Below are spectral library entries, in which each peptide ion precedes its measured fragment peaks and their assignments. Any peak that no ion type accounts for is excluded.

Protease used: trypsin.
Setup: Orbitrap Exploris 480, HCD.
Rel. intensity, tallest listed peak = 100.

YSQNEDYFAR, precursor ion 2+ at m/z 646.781
120.081 13 F immonium
136.076 100 Y immonium
158.094 5 y1-17
175.119 38 y1
216.097 9 int SQ
223.108 17 a2
246.157 10 y2
251.103 10 b2
361.152 6 b3-18
393.224 13 y3
512.728 12 y8-18^2
556.288 30 y4
671.317 22 y5
800.355 13 y6
897.372 6 y7-17
914.401 43 y7
1025.430 15 y8-17
1042.462 12 y8
1112.464 4 y9-17
1129.489 18 y9
ID confidence: firm, 99%

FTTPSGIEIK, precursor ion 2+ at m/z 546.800
120.081 100 F immonium
129.102 18 y1-18
130.087 11 y1-17
143.118 27 int GI-28
147.113 28 y1
157.098 5 int PS-28
171.113 30 int GI
185.092 15 int PS
199.107 5 int TP
221.129 39 a2
231.113 66 b2-18
242.114 9 int PSG
249.124 19 b2
260.197 25 y2
332.161 23 b3-18
355.200 14 int PSGI
371.230 11 y3-18
372.219 34 y7^2
387.189 9 int TTPS
389.239 11 y3
413.738 9 y8-18^2
484.239 24 int PSGIE
559.350 10 y5
597.326 11 int PSGIEI
646.380 28 y6
725.412 5 y7-18
743.429 84 y7
844.478 29 y8
945.522 10 y9
ID confidence: firm, 99%